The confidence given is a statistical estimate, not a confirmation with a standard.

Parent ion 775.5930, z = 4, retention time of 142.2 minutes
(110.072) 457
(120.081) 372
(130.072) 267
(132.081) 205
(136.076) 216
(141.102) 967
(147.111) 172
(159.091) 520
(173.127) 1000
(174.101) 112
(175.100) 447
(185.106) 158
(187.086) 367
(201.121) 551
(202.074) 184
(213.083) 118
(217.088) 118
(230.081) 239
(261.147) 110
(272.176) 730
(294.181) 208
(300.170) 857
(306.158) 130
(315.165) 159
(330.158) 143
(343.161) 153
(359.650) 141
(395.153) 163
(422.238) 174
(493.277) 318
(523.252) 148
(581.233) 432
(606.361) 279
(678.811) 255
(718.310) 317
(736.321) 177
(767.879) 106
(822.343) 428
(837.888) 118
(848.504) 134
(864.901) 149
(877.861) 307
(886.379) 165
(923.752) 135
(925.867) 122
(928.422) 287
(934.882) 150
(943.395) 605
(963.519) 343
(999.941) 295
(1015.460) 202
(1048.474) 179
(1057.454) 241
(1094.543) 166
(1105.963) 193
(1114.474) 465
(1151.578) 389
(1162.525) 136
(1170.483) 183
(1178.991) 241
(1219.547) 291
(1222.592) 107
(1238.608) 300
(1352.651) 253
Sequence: LWLDNTENDLNQGDDHGFSPLHWAC[Methylthio]R
Assignment confidence: very high
Modified residues: methylthio (MMTS) blocking on C25 | Elemental formula: C134H191N39O43S2 | Calculated monoisotopic mass: 3098.3399 Da | Matched intensity: 47% | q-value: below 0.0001 | Protein match: Scaffold protein ILK (ILK, Q9DF58)
Fragment annotation:
b2: 300.170
a2: 272.176
y16^2: 943.395
imm. W: 159.091
y19^2: 1114.474
imm. H: 110.072
y4: 581.233
y14^2: 822.343
imm. F: 120.081
y15-NH3^2: 877.861
y17^2: 999.941
y10: 1219.547
y7: 928.422
y11^2: 678.811
y18^2: 1057.454
y20^2: 1178.991
y8: 1015.460
y19-NH3^2: 1105.963
y20-NH3^2: 1170.483
y12^2: 736.321
y15^2: 886.379
y3: 395.153
internal LDN: 343.161
y16-NH3^2: 934.882
y5^2: 359.650
y9: 1162.525

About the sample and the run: In terms of species, the sample is from Gallus gallus. Sample conditions: strain: specific-pathogen-free White Leghorn; material: spleen; time: 4 days post-infection. Peptides were produced with trypsin as the protease. Acquired on Q Exactive.